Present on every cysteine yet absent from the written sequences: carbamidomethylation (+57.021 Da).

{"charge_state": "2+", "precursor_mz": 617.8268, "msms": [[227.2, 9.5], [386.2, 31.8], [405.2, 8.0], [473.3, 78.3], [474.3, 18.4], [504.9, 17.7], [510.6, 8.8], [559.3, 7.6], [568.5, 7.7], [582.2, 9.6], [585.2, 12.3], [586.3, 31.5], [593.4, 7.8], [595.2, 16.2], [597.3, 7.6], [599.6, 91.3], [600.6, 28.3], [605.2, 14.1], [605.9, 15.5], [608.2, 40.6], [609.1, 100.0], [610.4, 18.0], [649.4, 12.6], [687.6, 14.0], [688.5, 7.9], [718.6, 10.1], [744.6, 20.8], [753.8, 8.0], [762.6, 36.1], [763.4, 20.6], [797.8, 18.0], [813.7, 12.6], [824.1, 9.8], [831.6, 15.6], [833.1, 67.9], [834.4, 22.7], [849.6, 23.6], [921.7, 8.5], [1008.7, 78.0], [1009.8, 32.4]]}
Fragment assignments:
386.2 y3 +PNR
473.3 y4 +S
586.3 y5 +I
687.6 y6 +T
834.4 y7 +M[+15.9949]
921.7 y8 +S
1008.7 y9 +S
504.9 y9++
227.2 b2 +IL
649.4 b6
762.6 b7 +I
849.6 b8 +S
568.5 y5-H2O
744.6 b7-H2O
831.6 b8-H2O
609.1 precursor-H2O++
474.3 y4 isotope
688.5 y6 isotope
763.4 b7 isotope
1009.8 y9 isotope
Best hit: ILSSM[+15.9949]TISPNR 99%
Modified residues: oxidation on M5
Calculated monoisotopic mass: 1233.6387 Da
Precursor mass error: +0.3 ppm
Measured neutral mass: 1233.639 Da
Stretches of unproven order: P9-R11

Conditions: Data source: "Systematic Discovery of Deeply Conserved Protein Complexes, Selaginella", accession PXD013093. This one is from Selaginella moellendorffii. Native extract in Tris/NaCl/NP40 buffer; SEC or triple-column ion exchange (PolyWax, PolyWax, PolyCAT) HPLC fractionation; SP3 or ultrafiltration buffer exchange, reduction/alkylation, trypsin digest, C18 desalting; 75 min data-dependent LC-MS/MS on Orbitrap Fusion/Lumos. Sample details: run type: fraction series; material: green tissue; extract: native protein extract, size exclusion chromatography; fraction: SEC fraction 33. The proteins were cleaved with trypsin. Instrument = Orbitrap Fusion Lumos. MS2 resolution: low (0.5 m/z tolerance).